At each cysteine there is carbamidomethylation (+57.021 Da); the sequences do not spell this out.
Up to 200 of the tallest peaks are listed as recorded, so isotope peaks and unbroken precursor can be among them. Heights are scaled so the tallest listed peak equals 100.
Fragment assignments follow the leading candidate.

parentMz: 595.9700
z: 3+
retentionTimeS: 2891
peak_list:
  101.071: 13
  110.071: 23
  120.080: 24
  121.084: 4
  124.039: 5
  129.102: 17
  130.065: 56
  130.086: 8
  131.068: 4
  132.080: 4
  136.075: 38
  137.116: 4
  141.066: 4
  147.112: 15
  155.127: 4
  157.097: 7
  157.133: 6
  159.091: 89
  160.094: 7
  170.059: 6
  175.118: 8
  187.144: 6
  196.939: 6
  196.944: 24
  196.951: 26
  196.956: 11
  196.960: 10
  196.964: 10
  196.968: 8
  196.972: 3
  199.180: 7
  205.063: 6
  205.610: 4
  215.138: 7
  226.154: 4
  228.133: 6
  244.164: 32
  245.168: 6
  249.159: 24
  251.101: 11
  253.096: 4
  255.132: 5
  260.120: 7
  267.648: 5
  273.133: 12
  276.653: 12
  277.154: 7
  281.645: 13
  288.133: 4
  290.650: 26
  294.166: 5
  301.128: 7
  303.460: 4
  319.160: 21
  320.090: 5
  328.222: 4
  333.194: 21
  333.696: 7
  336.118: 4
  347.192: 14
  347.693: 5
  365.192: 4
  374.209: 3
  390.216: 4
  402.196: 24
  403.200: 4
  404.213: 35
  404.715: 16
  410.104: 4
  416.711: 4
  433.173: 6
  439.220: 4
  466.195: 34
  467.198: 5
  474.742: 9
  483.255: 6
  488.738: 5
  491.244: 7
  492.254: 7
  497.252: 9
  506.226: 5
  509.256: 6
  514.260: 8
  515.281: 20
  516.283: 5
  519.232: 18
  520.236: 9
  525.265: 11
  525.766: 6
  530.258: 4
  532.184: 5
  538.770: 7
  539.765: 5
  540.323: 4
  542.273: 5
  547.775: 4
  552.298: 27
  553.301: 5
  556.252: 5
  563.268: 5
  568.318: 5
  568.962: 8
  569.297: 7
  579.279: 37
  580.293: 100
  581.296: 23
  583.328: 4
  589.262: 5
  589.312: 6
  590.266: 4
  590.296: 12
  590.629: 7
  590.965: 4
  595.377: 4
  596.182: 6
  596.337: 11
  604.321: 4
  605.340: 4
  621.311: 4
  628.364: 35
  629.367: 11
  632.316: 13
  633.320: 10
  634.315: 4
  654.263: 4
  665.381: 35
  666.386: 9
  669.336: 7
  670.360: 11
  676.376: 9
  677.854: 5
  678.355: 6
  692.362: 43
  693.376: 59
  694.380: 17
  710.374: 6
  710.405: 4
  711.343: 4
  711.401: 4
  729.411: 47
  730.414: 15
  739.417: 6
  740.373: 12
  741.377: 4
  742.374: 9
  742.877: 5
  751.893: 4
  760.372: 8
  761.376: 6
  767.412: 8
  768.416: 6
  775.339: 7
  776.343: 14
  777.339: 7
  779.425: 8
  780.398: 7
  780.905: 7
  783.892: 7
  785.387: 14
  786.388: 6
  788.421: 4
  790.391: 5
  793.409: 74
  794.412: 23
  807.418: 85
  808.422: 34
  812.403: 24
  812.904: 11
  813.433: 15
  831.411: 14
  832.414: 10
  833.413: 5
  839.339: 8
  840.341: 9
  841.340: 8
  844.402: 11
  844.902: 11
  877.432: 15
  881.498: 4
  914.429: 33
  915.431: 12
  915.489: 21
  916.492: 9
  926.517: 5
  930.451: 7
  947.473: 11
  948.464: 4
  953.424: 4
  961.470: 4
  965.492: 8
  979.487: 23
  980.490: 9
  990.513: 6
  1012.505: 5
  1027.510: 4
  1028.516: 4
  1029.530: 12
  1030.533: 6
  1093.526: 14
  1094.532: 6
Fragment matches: 147.112 [y1] | 319.160 [y3] | 466.195 [y4] | 579.279 [y5] | 692.362 [y6] | 793.409 [y7] | 979.487 [y8] | 1093.526 [y9] | 294.166 [b2] | 509.256 [b5] | 255.132 [b5^2] | 580.293 [b6] | 290.650 [b6^2] | 693.376 [b7] | 347.192 [b7^2] | 807.418 [b8] | 404.213 [b8^2] | 497.252 [b9^2] | 547.775 [b10^2] | 604.321 [b11^2] | 129.102 [y1-H2O] | 130.086 [y1-NH3] | 402.196 [y4-CH4SO] | 515.281 [y5-CH4SO] | 628.364 [y6-CH4SO] | 729.411 [y7-CH4SO] | 915.489 [y8-CH4SO] | 961.470 [y8-H2O] | 1029.530 [y9-CH4SO] | 491.244 [b5-H2O] | 563.268 [b6-NH3] | 281.645 [b6-H2O^2] | 790.391 [b8-NH3] | 488.738 [b9-NH3^2] | 538.770 [b10-H2O^2] | 552.298 [a6] | 665.381 [a7] | 779.425 [a8] | 590.296 [prec-NH3^3] | 187.144 [internal TL-CO] | 205.063 [internal M[Oxidation]G] | 215.138 [internal TL] | 228.133 [internal IN] | 273.133 [internal NW-CO] | 288.133 [internal WT] | 301.128 [internal NW] | 320.090 [internal M[Oxidation]GD] | 328.222 [internal TLI] | 374.209 [internal LIM[Oxidation]] | 433.173 [internal IM[Oxidation]GD] | 110.071 [immonium H] | 159.091 [immonium W] | 160.094 [immonium W M+1] | 347.693 [b7^2 M+1] | 403.200 [y4-CH4SO M+1] | 404.715 [b8^2 M+1] | 467.198 [y4 M+1] | 516.283 [y5-CH4SO M+1] | 553.301 [a6 M+1] | 581.296 [b6 M+1] | 590.629 [prec-NH3^3 M+1] | 590.965 [prec-NH3^3 M+2] | 629.367 [y6-CH4SO M+1] | 666.386 [a7 M+1] | 694.380 [b7 M+1] | 730.414 [y7-CH4SO M+1] | 794.412 [y7 M+1] | 808.422 [b8 M+1] | 916.492 [y8-CH4SO M+1] | 980.490 [y8 M+1] | 1030.533 [y9-CH4SO M+1] | 1094.532 [y9 M+1]
Matches:
  HRGASAINWTLIM[Oxidation]GDK, probability 99%
Mass error: -6.2 ppm | Cleavages seen: 11 of 15 | Protein match: Mitochondrial 10-formyltetrahydrofolate dehydrogenase (ALDH1L2, Q3SY69) | Protein's organism: Homo sapiens

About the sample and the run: Sample: Homo sapiens. Conditions of this sample: strain: HEK293; material: cells; method: SILAC labelling; fraction: 12. The proteins had been digested by trypsin. The method of fragmentation was HCD.